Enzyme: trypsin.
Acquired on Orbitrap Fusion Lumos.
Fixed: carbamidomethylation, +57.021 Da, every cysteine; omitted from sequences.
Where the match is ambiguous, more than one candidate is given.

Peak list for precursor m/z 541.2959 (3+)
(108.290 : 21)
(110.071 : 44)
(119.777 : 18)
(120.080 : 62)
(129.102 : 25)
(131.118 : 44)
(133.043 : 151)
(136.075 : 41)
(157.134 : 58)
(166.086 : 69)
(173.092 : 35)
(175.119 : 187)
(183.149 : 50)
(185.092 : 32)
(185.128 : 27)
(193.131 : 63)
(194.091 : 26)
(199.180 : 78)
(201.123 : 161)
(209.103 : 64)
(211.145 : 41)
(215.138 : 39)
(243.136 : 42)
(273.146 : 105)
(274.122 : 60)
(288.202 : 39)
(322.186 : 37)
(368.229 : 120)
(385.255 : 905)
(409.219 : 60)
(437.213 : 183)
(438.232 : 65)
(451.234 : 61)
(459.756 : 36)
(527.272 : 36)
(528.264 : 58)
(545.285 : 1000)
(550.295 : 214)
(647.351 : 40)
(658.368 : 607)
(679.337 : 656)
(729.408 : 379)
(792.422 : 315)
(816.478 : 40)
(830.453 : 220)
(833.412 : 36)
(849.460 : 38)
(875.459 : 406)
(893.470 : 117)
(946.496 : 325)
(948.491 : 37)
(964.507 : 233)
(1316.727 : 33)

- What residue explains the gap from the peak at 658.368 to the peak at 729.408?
  Subtraction gives 71.040, which matches the residue mass of alanine (A) (71.037).

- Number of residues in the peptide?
  The peptide is 14 residues long.

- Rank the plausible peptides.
  DIAHLEITALCPLR
Conf.: 99%

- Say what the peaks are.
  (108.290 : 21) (?)
(110.071 : 44) (imm H)
(119.777 : 18) (?)
(120.080 : 62) (?)
(129.102 : 25) (?)
(131.118 : 44) (?)
(133.043 : 151) (imm C(cam))
(136.075 : 41) (?)
(157.134 : 58) (int IA-CO)
(166.086 : 69) (?)
(173.092 : 35) (int TA)
(175.119 : 187) (y1)
(183.149 : 50) (int PL-CO)
(185.092 : 32) (?)
(185.128 : 27) (int IA)
(193.131 : 63) (y3^2)
(194.091 : 26) (?)
(199.180 : 78) (?)
(201.123 : 161) (a2)
(209.103 : 64) (int AH)
(211.145 : 41) (int PL)
(215.138 : 39) (int IT)
(243.136 : 42) (?)
(273.146 : 105) (y4^2)
(274.122 : 60) (int LC)
(288.202 : 39) (y2)
(322.186 : 37) (int IAH)
(368.229 : 120) (y3-NH3)
(385.255 : 905) (y3)
(409.219 : 60) (a4)
(437.213 : 183) (b4)
(438.232 : 65) (b8-H2O^2)
(451.234 : 61) (?)
(459.756 : 36) (?)
(527.272 : 36) (y4-H2O)
(528.264 : 58) (?)
(545.285 : 1000) (y4)
(550.295 : 214) (b5)
(647.351 : 40) (?)
(658.368 : 607) (y5)
(679.337 : 656) (b6)
(729.408 : 379) (y6)
(792.422 : 315) (b7)
(816.478 : 40) (?)
(830.453 : 220) (y7)
(833.412 : 36) (?)
(849.460 : 38) (?)
(875.459 : 406) (b8-H2O)
(893.470 : 117) (b8)
(946.496 : 325) (b9-H2O)
(948.491 : 37) (?)
(964.507 : 233) (b9)
(1316.727 : 33) (?)

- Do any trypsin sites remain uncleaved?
  No missed sites.

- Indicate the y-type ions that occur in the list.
  y1, y2, y3, y4, y5, y6 and y7.

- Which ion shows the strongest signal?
  That's y4 at m/z 545.285, in other words the last 4 residues (CPLR), charge 1+.